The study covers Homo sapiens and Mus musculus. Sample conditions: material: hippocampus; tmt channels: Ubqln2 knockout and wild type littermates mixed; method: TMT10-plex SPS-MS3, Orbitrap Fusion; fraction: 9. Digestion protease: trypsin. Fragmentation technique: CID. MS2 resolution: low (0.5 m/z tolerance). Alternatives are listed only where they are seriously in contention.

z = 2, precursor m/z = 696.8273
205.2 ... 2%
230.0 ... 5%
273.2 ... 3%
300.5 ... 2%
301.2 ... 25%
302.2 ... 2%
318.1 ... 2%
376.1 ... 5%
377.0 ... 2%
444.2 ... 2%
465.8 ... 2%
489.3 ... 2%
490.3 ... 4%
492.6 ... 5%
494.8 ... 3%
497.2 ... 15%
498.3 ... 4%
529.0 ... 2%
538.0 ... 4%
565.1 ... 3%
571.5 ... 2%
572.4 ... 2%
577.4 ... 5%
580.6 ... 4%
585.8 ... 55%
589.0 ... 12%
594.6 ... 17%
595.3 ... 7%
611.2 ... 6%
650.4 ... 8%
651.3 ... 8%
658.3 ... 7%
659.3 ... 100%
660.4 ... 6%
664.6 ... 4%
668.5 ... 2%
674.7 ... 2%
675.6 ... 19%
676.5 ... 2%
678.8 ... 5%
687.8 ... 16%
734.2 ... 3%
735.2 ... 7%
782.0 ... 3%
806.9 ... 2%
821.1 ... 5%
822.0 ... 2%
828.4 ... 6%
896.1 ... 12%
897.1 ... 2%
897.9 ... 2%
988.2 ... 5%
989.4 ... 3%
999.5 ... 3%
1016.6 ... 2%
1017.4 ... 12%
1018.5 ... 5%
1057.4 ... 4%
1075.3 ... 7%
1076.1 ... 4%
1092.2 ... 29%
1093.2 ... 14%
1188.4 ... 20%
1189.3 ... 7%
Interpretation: [TMT6plex]-APVNGC[Carbamidomethyl]C[Carbamidomethyl]SLEG
Probability: 0.99
PTMs: a TMT 6/10/11-plex tag on the N-terminus, carbamidomethylation on C6 and carbamidomethylation on C7
Formula: C53[13C]4H94N15[15N]O20S2
Intensity explained: 32%
Backbone bonds with an ion: 6 of 10
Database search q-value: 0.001
Peak identities:
- b(1), 301.2
- b(3), 497.2
- b(3) isotope, 498.3
- y(5), 565.1
- b(4), 611.2
- b(5)-NH3, 651.3
- p-H2O++, 687.8
- y(8), 896.1
- y(8) isotope, 897.1
- b(7), 988.2
- b(7) isotope, 989.4
- b(8)-H2O, 1057.4
- y(10), 1092.2
- y(10) isotope, 1093.2
- b(9), 1188.4
- b(9) isotope, 1189.3